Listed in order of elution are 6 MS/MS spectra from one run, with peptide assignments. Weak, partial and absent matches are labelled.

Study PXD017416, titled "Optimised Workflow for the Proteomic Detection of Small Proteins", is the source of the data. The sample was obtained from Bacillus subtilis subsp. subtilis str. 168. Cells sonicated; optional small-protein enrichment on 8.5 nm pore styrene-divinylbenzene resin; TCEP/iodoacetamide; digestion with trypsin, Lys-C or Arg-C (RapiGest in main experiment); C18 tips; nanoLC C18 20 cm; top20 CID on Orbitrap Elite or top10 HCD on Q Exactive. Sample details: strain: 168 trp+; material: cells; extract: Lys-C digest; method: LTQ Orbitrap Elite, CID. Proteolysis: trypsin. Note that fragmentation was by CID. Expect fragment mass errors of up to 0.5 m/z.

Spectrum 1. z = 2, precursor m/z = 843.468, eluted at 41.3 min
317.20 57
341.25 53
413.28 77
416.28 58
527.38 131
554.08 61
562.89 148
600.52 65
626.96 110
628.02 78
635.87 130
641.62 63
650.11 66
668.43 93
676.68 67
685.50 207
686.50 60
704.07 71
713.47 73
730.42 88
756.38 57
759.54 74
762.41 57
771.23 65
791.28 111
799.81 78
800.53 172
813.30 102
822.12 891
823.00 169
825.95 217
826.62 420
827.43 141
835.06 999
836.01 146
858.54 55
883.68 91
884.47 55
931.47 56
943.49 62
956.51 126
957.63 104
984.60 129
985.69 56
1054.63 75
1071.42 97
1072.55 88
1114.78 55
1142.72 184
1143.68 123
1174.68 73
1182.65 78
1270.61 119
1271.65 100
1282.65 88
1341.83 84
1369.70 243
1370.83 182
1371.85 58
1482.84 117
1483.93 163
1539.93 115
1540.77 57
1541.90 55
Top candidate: (cam)-GGQLVRSAGTSAQVLGK (55%)
Precursor neutral mass: 1684.921 Da
Interpreted peaks:
mz,ion
317.20,y3
413.28,b4
416.28,y4
635.87,b13(2+)
668.43,b6
826.62,b8
827.43,b8 isotope
883.68,b9
931.47,y10
956.51,a10
984.60,b10
985.69,b10 isotope
1054.63,b11-NH3
1071.42,b11
1114.78,a12
1142.72,b12
1143.68,b12 isotope
1174.68,y12
1270.61,b13
1271.65,b13 isotope
1341.83,a14
1369.70,b14
1370.83,b14 isotope
1482.84,b15
1539.93,b16
1540.77,b16 isotope

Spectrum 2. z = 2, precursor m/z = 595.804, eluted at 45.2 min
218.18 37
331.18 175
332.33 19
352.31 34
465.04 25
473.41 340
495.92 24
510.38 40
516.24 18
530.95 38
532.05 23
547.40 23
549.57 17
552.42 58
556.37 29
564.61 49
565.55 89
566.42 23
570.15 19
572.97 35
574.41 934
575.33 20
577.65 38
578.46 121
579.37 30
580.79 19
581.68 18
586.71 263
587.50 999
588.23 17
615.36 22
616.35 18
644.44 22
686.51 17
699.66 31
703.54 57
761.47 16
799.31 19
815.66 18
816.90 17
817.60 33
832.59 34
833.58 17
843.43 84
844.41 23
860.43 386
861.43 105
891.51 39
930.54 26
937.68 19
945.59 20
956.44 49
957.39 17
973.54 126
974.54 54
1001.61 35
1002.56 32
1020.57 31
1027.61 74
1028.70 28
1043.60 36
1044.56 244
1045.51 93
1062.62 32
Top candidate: (carb)-SDLERTDLAK (90%)
Theoretical neutral mass: 1189.5939 Da
Bonds covered: 8 of 9
Precursor neutral mass: 1189.593 Da
Residues the ladder does not order: T6-D7
Interpreted peaks:
mz,ion
331.18,a3
352.31,y6(2+)
473.41,y8(2+)
530.95,y9(2+)
547.40,y5
586.71,precursor-H2O(2+)
644.44,b5
703.54,y6
832.59,y7
833.58,y7 isotope
843.43,b7-NH3
844.41,b7-NH3 isotope
860.43,b7
861.43,b7 isotope
956.44,b8-NH3
957.39,b8-NH3 isotope
973.54,b8
974.54,b8 isotope
1027.61,b9-NH3
1028.70,b9-NH3 isotope
1043.60,y9-NH3
1044.56,b9
1045.51,b9 isotope

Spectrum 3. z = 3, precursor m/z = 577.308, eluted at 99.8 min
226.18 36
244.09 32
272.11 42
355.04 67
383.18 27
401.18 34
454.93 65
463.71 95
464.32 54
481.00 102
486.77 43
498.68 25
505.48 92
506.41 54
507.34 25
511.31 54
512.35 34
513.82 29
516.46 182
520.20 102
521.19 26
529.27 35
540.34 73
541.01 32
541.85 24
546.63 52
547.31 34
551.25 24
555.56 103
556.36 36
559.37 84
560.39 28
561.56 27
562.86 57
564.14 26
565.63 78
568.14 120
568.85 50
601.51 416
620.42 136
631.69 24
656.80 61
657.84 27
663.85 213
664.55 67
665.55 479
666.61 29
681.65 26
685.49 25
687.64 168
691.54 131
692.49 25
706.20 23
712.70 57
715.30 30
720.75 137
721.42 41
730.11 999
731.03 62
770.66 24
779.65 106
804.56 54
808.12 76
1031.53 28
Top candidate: N(deam)GVEQGLARIADGTLSK (98%)
Theoretical neutral mass: 1728.9006 Da
Bonds covered: 11 of 16
Precursor neutral mass: 1728.902 Da
Residues the ladder does not order: G6-L7, G13-K17
Interpreted peaks:
mz,ion
272.11,b3
401.18,b4
463.71,b9(2+)
481.00,y9(2+)
505.48,y5
516.46,y10(2+)
520.20,y15(3+) or b10(2+)
529.27,b5
601.51,y12(2+)
620.42,y6
665.55,y13(2+)
691.54,y7
730.11,y14(2+)
779.65,y15(2+)
804.56,y8
808.12,y16(2+)

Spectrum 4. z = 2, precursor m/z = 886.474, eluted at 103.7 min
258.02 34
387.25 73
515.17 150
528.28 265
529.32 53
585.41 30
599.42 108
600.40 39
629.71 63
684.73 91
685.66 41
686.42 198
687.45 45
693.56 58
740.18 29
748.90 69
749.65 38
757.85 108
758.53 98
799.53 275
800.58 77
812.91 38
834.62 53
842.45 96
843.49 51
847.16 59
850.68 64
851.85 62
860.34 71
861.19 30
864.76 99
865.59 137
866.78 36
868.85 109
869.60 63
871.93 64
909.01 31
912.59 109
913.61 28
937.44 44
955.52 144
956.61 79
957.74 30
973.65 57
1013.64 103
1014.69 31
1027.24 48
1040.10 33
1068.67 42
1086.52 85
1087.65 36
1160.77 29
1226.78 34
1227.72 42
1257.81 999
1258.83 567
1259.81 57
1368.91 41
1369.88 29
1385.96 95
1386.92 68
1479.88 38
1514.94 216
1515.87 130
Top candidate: (cam)-TVEQPFTILSAPHFK (65%)
Precursor neutral mass: 1770.933 Da
Interpreted peaks:
mz,ion
258.02,b2
387.25,b3
515.17,b4
528.28,y4
529.32,y4 isotope
599.42,y5
600.40,y5 isotope
684.73,y12-H2O(2+)
686.42,y6
687.45,y6 isotope
693.56,y12(2+)
757.85,y13(2+)
799.53,y7
800.58,y7 isotope
842.45,b7-H2O
860.34,b7
861.19,b7 isotope
912.59,y8
913.61,y8 isotope
955.52,b8-H2O
973.65,b8
1013.64,y9
1014.69,y9 isotope
1068.67,b9-H2O
1086.52,b9
1087.65,b9 isotope
1160.77,y10
1226.78,b11-H2O
1227.72,b11-NH3
1257.81,y11
1258.83,y11 isotope
1368.91,y12-NH3
1369.88,y12-NH3 isotope
1385.96,y12
1386.92,y12 isotope
1514.94,y13
1515.87,y13 isotope

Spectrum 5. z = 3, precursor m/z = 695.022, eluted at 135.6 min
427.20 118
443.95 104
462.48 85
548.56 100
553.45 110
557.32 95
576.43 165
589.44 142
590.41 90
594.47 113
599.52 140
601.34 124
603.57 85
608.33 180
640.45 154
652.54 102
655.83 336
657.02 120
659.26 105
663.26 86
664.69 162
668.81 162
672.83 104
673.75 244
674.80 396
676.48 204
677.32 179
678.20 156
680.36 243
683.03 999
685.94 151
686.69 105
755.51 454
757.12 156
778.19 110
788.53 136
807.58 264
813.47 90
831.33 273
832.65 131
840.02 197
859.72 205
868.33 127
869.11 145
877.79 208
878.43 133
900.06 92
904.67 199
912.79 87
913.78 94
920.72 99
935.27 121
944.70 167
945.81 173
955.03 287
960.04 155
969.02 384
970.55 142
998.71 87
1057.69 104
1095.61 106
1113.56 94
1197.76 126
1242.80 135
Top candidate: (carb)-LTFFRVYSGTLDSGSYVK (75%)
Precursor neutral mass: 2082.044 Da
Interpreted peaks:
mz,ion
553.45,y5
557.32,y11(2+)
608.33,b10(2+)
640.45,y6
655.83,b11-H2O(2+)
755.51,y7
807.58,b6
840.02,y15(2+)
913.78,y16(2+)
969.02,b17(2+)
970.55,b7
1057.69,b8
1113.56,y11

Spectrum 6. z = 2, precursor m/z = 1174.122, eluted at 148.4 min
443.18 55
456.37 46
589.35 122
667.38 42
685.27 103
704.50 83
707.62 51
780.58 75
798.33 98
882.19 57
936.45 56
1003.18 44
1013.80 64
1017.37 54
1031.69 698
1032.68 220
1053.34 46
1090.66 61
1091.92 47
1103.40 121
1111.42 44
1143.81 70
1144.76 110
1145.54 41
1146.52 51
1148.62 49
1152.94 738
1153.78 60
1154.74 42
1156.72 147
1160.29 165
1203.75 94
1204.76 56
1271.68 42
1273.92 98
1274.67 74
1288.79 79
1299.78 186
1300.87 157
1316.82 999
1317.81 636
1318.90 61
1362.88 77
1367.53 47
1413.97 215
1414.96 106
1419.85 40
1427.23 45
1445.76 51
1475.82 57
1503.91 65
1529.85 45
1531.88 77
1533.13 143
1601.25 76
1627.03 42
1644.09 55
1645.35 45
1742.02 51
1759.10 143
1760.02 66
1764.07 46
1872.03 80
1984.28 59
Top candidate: (carb)-VTVIEYADRILPTEDLEISK (85%)
Theoretical neutral mass: 2346.2319 Da
Bonds covered: 10 of 19
Precursor neutral mass: 2346.229 Da
Residues the ladder does not order: T2-V3, Y6-R9, P12-E14, E17-K20
Interpreted peaks:
mz,ion
456.37,b4
589.35,y5
704.50,y6
882.19,y15(2+)
1003.18,y17(2+)
1031.69,y9
1032.68,y9 isotope
1090.66,b9
1103.40,y19(2+)
1144.76,y10
1203.75,b10
1204.76,b10 isotope
1288.79,a11
1299.78,b11-NH3
1300.87,b11-NH3 isotope
1316.82,b11
1317.81,b11 isotope
1413.97,y12 or b12
1627.03,b14-NH3
1644.09,b14
1742.02,b15-NH3
1759.10,b15
1760.02,b15 isotope
1872.03,b16